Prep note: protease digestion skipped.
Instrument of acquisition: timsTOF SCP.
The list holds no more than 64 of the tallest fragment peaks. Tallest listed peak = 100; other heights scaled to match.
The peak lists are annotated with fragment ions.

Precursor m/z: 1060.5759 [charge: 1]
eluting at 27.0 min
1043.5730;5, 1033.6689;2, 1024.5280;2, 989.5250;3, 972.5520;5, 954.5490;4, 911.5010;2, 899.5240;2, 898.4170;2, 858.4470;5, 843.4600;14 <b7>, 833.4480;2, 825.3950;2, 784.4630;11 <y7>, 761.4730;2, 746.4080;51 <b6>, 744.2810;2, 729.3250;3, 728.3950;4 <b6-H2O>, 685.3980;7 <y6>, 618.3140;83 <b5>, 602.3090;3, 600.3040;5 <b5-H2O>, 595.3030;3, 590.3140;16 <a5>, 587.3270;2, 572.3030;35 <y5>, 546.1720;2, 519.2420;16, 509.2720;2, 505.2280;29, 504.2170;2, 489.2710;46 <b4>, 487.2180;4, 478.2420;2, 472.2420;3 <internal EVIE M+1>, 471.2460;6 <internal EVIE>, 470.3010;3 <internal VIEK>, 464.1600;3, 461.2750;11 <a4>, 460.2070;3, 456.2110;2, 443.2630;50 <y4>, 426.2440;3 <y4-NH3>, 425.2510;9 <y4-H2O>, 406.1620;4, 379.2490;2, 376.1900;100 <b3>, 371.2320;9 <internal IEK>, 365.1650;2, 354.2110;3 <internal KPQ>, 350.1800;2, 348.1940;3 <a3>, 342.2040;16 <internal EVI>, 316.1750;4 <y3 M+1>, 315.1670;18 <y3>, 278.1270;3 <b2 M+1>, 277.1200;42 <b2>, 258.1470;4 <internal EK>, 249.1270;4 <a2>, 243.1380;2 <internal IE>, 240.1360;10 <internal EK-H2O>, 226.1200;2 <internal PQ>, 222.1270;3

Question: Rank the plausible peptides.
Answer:
1. FEVIEKPQA | very high

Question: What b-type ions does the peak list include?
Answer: b2, b3, b4, b5, b6 and b7.